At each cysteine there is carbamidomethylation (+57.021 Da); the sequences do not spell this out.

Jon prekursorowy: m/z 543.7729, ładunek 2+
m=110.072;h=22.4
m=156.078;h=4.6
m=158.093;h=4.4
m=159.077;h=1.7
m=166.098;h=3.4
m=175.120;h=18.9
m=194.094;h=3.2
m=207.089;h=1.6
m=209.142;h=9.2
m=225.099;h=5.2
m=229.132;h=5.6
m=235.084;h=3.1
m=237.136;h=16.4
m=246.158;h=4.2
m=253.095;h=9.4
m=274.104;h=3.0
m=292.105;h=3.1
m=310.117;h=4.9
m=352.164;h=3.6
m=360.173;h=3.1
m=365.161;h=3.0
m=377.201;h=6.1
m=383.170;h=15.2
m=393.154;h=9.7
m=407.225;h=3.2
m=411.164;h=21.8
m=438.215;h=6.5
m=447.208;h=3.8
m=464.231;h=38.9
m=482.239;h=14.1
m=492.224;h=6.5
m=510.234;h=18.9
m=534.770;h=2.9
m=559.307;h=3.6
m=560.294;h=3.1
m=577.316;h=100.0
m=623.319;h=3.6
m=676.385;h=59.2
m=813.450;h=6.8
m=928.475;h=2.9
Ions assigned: 110.072 = imm H, 158.093 = y1-NH3, 159.077 = b2, 175.120 = y1, 209.142 = int(HV-CO), 225.099 = int(N(+0.98)H-CO), 229.132 = y2-NH3, 237.136 = int(HV), 246.158 = y2, 253.095 = int(N(+0.98)H), 274.104 = b3, 310.117 = int(GN(+0.98)H), 352.164 = int(N(+0.98)HV), 360.173 = y3-NH3, 377.201 = y3, 383.170 = a4, 393.154 = b4-H2O, 407.225 = y7^2, 411.164 = b4, 447.208 = y4-NH3, 464.231 = y4, 482.239 = a5, 492.224 = b5-H2O, 510.234 = b5, 534.770 = p-H2O^2, 559.307 = y5-H2O, 560.294 = y5-NH3, 577.316 = y5, 623.319 = b6, 676.385 = y6, 813.450 = y7, 928.475 = y8
Assignment: TGN(+0.98)HVLSMAR
Confidence: near certain, 99%
Next best: none
Modifications: deamidation on N3 | Formula: C44H75N15O15S | Monoisotopic mass: 1085.5288 Da | Precursor mass error: +2.3 ppm | Intensity explained: 94% | Protein match: Copine-5 (CPNE5, Q9HCH3) | Residues: 532-541 | Measured neutral mass: 1085.531 Da | Order not fixed by the main ion series: T1-G2

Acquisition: This sample is of Homo sapiens origin. Peptides were generated by digestion with trypsin. Fragmentation method: HCD.